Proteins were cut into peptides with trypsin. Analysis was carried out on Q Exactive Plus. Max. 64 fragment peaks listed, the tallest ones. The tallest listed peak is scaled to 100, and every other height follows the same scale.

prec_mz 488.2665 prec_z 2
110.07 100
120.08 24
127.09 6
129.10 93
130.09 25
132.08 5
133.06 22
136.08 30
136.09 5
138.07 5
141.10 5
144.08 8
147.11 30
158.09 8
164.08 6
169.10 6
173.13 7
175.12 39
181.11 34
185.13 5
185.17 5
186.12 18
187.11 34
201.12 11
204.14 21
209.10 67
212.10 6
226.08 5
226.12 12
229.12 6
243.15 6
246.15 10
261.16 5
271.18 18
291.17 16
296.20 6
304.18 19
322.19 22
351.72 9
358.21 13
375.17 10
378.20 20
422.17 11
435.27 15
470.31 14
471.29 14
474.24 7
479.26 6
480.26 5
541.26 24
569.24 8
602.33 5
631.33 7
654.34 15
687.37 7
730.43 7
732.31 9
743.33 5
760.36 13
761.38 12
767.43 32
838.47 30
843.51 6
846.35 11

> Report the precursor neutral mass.
974.518 Da, found by subtracting 1.00728 from the m/z and multiplying the difference by 2.

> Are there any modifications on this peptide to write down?
No, nothing to report.

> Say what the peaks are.
  147.11 y_1 +K
  204.14 y_2 +G
  291.17 y_3 +S
  378.20 y_4 +S
  541.26 y_5 +Y
  654.34 y_6 +I
  767.43 y_7 +L
  838.47 y_8 +A
  209.10 b_2 +HA
  322.19 b_3 +L
  435.27 b_4 +I
  129.10 y_1-H2O
  130.09 y_1-NH3
  186.12 y_2-H2O
  187.11 y_2-NH3
  304.18 b_3-H2O
  181.11 a_2
  479.26 precursor-H2O(2+)
  185.13 int(AL)
  110.07 imm(H)
  136.08 imm(Y)

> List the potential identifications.
  HALIYSSGK	0.99

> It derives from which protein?
Sphingomyelin phosphodiesterase (PF3D7_1238600, Q8I537), residues 195 to 203.

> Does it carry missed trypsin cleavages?
It has none.

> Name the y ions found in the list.
y1, y2, y3, y4, y5, y6, y7 and y8.

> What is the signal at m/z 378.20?
The signal at m/z 378.20 is annotated y_4: the last 4 residues (SSGK), charge 1+.